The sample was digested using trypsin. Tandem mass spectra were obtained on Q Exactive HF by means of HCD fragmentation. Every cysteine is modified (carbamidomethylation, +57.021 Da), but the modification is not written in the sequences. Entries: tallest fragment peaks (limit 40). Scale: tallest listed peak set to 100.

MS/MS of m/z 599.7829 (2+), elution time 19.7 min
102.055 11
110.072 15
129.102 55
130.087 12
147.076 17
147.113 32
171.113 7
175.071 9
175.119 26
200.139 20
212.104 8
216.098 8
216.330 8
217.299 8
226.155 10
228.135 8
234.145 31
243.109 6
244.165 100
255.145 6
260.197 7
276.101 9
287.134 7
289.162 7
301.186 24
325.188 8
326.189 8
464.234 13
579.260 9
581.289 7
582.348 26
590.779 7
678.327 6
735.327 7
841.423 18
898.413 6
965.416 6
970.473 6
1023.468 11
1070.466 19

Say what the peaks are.
- 102.055: E immonium
- 129.102: y1-H2O
- 130.087: y1-NH3
- 147.113: y1
- 234.145: y2
- 464.234: y4
- 579.260: y5
- 590.779: prec-H2O++
- 678.327: y6
- 735.327: b7
- 898.413: y8
- 965.416: b9
- 1070.466: y10

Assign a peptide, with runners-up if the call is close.
KGDGYVDTESK 99%

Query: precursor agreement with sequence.
From the calculated m/z, 599.7829, an error of -0.1 ppm follows.